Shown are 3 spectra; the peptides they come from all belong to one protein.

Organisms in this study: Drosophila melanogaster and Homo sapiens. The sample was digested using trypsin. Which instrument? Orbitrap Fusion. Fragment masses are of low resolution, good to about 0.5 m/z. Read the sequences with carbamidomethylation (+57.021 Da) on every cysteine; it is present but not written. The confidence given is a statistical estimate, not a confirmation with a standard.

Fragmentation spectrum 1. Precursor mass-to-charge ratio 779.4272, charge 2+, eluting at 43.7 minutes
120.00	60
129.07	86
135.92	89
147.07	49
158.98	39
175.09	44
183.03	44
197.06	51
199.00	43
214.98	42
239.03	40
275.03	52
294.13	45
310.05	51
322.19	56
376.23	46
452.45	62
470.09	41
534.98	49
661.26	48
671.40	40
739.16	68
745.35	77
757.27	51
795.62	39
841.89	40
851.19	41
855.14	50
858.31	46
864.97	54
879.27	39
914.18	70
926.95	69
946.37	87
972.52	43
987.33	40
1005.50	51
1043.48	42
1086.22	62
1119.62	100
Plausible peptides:
* EPLVNFLYFLFR (prob. 99%)
Peaks accounted for: 120.00 [imm. F] | 135.92 [imm. Y] | 175.09 [y1] | 199.00 [a2] | 322.19 [y2] | 745.35 [y5] | 858.31 [y6] | 1005.50 [y7] | 1119.62 [y8]

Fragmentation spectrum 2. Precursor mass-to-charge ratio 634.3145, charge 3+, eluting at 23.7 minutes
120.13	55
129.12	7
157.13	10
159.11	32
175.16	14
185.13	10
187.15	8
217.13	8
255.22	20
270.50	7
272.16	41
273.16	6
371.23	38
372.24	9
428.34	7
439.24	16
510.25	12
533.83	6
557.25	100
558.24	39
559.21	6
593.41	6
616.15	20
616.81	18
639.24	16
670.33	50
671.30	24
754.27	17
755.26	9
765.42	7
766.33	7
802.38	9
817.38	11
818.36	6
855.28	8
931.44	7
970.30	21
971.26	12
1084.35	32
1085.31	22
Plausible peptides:
* RGPQAEDTDNFLWVPR (prob. 99%)
Peaks accounted for: 120.13 [imm. F] | 129.12 [a1] | 157.13 [y1-H2O] | 159.11 [imm. W] | 175.16 [y1] | 272.16 [y2] | 371.23 [y3] | 372.24 [y3 isotope] | 428.34 [b8 2+] | 439.24 [b4] | 510.25 [b5] | 533.83 [b10-H2O 2+] | 557.25 [y4] | 558.24 [y4 isotope] | 616.15 [b11 2+] | 639.24 [b6] | 670.33 [y5] | 671.30 [y5 isotope] | 754.27 [b7] | 755.26 [b7 isotope] | 817.38 [y6] | 818.36 [y6 isotope] | 855.28 [b8] | 931.44 [y7] | 970.30 [b9] | 971.26 [b9 isotope] | 1084.35 [b10] | 1085.31 [b10 isotope]

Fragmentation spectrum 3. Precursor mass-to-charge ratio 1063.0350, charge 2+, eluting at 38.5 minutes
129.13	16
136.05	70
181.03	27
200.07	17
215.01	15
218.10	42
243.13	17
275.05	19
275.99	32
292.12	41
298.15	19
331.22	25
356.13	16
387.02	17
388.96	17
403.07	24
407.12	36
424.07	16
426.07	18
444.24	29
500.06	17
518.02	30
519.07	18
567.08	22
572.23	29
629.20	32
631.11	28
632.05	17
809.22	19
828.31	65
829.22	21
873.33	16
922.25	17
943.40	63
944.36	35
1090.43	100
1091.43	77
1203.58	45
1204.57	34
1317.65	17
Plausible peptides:
* YQDCLELLFDGAQQLIAK (prob. 99%)
Peaks accounted for: 200.07 [y2-H2O] | 218.10 [y2] | 275.05 [b2-NH3] | 292.12 [b2] | 331.22 [y3] | 388.96 [b3-H2O] | 407.12 [b3] | 444.24 [y4] | 567.08 [b4] | 572.23 [y5] | 809.22 [b6] | 828.31 [y8] | 829.22 [y8 isotope] | 922.25 [b7] | 943.40 [y9] | 944.36 [y9 isotope] | 1090.43 [y10] | 1091.43 [y10 isotope] | 1203.58 [y11] | 1204.57 [y11 isotope]

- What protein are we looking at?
  Golgi to ER traffic protein 4 homolog (CG9853, Q9VN19, Drosophila melanogaster).

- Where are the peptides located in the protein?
  YQDCLELLFDGAQQLIAK (58-75), RGPQAEDTDNFLWVPR (95-110), EPLVNFLYFLFR (238-249).

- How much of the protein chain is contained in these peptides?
  The peptides include 46 of the 339 residues of the protein (14%).